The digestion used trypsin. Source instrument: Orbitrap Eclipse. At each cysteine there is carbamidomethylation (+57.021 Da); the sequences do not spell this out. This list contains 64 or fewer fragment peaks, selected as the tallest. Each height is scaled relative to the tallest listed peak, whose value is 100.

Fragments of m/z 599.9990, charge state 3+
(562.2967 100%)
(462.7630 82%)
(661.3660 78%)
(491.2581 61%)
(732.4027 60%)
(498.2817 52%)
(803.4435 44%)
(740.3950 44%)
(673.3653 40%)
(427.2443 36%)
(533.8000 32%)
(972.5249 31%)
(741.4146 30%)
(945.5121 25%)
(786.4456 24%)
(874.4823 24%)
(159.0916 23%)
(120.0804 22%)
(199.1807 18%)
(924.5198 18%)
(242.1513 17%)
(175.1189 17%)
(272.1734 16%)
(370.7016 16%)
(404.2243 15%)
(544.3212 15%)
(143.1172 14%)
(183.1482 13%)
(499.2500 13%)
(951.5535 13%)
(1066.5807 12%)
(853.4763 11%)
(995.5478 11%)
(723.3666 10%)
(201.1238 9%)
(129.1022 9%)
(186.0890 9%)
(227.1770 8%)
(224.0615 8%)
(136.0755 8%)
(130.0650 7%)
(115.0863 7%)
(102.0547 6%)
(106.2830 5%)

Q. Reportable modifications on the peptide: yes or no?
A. No, none.

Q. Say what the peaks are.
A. 175.1189 -> y1, 404.2243 -> y4, 491.2581 -> y5, 562.2967 -> y6, 661.3660 -> y7, 732.4027 -> y8, 803.4435 -> y9, 874.4823 -> y10, 945.5121 -> y11, 242.1513 -> b2, 499.2500 -> b4, 740.3950 -> b6, 853.4763 -> b7, 924.5198 -> b8, 995.5478 -> b9, 1066.5807 -> b10, 723.3666 -> b6-NH3, 199.1807 -> internal-LL-CO, 227.1770 -> internal-LL, 102.0547 -> immonium E

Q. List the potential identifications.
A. LQQEQLLAAAAVASSAAR 0.99

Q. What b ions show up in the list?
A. b2, b4, b6, b7, b8, b9 and b10.

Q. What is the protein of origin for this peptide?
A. AP2 domain transcription factor AP2VIII-2 (AP2VIII2, S8GJZ9), residues 2416 to 2433.

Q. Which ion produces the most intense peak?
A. m/z 562.2967 represents y6, namely the last 6 residues (ASSAAR), charge 1+.

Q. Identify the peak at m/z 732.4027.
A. The m/z 732.4027 peak is y8, meaning the last 8 residues (AVASSAAR), charge 1+.